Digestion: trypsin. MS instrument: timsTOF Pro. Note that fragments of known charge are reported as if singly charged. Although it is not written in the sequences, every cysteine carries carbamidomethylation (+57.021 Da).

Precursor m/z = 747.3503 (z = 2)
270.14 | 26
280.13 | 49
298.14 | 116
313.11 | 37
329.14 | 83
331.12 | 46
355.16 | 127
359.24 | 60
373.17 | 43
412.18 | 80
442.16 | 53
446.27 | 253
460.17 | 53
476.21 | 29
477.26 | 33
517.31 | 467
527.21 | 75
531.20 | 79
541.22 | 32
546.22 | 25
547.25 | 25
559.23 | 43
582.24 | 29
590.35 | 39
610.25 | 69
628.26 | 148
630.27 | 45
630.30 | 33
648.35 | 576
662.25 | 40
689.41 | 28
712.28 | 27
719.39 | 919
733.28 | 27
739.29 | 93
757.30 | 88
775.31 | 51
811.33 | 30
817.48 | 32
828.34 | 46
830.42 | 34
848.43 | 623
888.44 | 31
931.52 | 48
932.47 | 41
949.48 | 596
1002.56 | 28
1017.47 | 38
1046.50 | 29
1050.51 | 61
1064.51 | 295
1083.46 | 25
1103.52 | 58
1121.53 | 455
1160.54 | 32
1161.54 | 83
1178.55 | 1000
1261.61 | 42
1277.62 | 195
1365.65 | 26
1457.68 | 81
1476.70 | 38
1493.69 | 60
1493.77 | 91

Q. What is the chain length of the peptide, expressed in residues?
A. Residues: 15.

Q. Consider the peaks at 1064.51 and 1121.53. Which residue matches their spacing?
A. Subtraction gives 57.02, which matches the residue mass of glycine (G) (57.02).

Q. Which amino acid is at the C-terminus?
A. Arginine, symbol R.

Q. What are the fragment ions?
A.
359.24,y3
446.27,y4
517.31,y5
648.35,y6
719.39,y7
848.43,y8
949.48,y9
1064.51,y10
1121.53,y11
1178.55,y12
1277.62,y13
373.17,b4
775.31,b8
830.42,y8-H2O
1046.50,y10-H2O
1103.52,y11-H2O
1160.54,y12-H2O
630.30,y13-H2O^2+
298.14,b3-H2O
355.16,b4-H2O
412.18,b5-H2O
527.21,b6-H2O
628.26,b7-H2O
757.30,b8-H2O
828.34,b9-H2O
1493.69,parent
329.14,internal VGGD
331.12,internal GGDT

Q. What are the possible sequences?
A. ESVGGDTEAMASALR - 0.99

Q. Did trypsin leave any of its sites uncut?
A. Missed cleavages: none.

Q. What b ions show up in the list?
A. b4 and b8.

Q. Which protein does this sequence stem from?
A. Mannose-6-phosphate isomerase (Mpi, Q924M7), residues 181 to 195.

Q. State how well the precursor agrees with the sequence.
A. Calculation gives m/z 747.3487, hence an error of +2.2 ppm.